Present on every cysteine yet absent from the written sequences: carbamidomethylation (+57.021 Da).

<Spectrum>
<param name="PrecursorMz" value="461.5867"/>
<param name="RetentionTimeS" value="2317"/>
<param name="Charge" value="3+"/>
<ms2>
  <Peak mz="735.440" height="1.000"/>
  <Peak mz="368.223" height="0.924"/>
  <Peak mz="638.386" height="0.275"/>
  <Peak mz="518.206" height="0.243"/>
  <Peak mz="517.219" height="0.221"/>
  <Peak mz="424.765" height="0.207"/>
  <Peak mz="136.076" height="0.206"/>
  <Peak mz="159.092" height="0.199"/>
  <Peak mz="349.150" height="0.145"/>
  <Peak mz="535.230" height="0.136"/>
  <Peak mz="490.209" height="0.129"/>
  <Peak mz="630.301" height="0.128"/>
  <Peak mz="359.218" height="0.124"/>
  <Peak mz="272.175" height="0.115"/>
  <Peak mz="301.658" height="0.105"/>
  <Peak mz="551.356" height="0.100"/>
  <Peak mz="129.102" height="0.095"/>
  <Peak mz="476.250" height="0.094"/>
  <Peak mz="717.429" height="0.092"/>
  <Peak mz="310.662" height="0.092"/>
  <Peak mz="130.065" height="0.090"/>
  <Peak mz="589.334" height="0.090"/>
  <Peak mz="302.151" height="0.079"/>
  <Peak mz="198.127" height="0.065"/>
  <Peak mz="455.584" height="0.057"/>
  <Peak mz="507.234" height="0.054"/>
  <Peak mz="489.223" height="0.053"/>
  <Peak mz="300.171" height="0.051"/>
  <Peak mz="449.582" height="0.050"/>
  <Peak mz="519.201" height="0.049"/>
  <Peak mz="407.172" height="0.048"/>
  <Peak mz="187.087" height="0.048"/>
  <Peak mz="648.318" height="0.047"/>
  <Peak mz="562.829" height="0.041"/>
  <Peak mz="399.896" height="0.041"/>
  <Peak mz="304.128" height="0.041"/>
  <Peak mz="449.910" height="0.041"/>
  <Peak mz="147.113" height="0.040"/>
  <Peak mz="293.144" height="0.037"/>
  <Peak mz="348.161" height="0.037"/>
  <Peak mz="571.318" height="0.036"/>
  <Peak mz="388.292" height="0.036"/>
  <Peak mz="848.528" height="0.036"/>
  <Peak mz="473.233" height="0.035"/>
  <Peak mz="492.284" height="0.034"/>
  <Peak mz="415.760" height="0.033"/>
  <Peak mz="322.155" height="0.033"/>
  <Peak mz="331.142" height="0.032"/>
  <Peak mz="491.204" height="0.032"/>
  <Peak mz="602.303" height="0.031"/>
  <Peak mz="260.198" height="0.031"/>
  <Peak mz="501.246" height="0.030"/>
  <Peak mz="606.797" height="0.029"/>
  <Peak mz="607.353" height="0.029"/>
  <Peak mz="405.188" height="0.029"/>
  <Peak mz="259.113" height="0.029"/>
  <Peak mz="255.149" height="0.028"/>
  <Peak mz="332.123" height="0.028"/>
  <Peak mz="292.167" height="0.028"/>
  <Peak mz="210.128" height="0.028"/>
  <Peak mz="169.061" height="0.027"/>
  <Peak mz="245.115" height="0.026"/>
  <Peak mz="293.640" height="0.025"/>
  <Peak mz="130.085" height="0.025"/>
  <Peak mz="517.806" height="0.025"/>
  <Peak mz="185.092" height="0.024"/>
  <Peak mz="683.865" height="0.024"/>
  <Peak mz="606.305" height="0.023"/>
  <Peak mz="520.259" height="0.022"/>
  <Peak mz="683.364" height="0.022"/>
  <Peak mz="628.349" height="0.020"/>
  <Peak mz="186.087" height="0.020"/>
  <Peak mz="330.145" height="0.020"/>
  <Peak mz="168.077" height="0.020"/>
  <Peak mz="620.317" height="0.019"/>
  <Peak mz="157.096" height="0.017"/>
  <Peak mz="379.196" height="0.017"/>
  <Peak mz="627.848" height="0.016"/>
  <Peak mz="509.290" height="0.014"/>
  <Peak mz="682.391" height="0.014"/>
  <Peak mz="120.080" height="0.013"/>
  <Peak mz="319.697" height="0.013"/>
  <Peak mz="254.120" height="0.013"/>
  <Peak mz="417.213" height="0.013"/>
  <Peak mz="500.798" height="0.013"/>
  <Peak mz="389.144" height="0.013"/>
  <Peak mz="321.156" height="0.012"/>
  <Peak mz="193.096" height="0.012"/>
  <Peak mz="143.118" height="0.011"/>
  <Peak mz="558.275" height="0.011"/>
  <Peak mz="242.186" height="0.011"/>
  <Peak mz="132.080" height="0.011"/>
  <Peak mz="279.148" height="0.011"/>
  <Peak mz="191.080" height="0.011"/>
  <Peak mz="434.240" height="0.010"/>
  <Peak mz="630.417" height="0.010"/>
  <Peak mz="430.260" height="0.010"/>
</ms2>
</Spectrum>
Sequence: QGYWLPSYKLK (confidence 0.99)
Theoretical neutral mass: 1381.7394 Da
Matched intensity: 76%
Measured neutral mass: 1381.738 Da
Order taken from the database: none
Peak assignments: y1-H2O 129.102, y1-NH3 130.085, immonium Y 136.076, y1 147.113, internal PS-CO 157.096, immonium W 159.092, b2-H2O 168.077, b2-NH3 169.061, internal PS 185.092, b2 186.087, y2-H2O 242.186, y2 260.198, internal WL-CO 272.175, internal YK 292.167, internal WL 300.171, y5++ 319.697, a3 321.156, b3-H2O 331.142, b3-NH3 332.123, b3 349.150, y6-H2O++ 359.218, y6++ 368.223, internal SYK 379.196, y3 388.292, y9+++ 399.896, internal GYW 407.172, y7-H2O++ 415.760, y7++ 424.765, precursor-H2O+++ 455.584, internal PSYK 476.250, internal SYKL 492.284, a4 507.234, y8-NH3++ 509.290, b4-H2O 517.219, y8++ 517.806, b4-NH3 518.206, internal GYWL 520.259, b4 535.230, y4 551.356, internal PSYKL 589.334, a5 620.317, y10++ 627.848, y10++ 13C 628.349, b5-H2O 630.301, y5 638.386, b5 648.318, y6-H2O 717.429, y6 735.440, y7 848.528

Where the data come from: Fragmentation was carried out by HCD. These are synthetic peptides, not a digest.